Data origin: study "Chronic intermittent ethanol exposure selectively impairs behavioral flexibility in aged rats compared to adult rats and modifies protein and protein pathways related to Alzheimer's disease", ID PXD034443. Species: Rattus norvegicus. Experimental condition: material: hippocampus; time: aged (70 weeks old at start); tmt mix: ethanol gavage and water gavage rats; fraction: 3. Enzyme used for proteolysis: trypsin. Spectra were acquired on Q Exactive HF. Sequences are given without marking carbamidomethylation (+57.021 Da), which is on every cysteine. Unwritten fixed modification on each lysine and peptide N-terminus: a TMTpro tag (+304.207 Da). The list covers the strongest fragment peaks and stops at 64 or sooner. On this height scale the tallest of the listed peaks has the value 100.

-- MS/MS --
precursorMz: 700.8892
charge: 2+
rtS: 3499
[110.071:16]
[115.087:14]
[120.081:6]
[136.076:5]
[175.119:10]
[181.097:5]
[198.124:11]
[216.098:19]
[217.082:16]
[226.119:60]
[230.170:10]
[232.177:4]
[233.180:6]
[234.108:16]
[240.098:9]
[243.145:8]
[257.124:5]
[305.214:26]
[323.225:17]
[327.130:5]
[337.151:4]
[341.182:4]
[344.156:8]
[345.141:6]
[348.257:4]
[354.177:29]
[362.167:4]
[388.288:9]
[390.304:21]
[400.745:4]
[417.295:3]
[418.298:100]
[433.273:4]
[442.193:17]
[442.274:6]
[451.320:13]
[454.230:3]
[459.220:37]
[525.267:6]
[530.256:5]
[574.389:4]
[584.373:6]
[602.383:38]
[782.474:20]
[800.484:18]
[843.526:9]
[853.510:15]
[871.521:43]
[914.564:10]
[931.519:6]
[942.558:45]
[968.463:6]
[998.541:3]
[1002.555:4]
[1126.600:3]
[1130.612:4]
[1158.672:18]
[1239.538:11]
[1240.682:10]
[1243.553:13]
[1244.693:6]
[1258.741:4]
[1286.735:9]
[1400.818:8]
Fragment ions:
mz,ion
234.108,y2
362.167,y3
459.220,y4
530.256,y5
418.298,b1
602.383,b3
800.484,b5
871.521,b6
942.558,b7
216.098,y2-H2O
217.082,y2-NH3
344.156,y3-H2O
345.141,y3-NH3
442.193,y4-NH3
584.373,b3-H2O
782.474,b5-H2O
853.510,b6-H2O
390.304,a1
574.389,a3
843.526,a6
914.564,a7
198.124,internal PQ-CO
226.119,internal PQ
257.124,internal QQ
341.182,internal PTAA
354.177,internal PQQ
454.230,internal PSPTA
525.267,internal PSPTAA
305.214,tag ion
Sequence: LPSPTAAPQQS
Chance of being right: 0.99
Molecular formula: C55[13C]7H102N14[15N]2O20
Precursor error: +0.5 ppm
Explained intensity: 69%
Cleavages seen: 7 of 10
Protein: Synapsin-1 (Syn1, P09951)
Protein's organism: Rattus norvegicus
Order not fixed by the main ion series: P2-S3, P4-T5, Q10-S11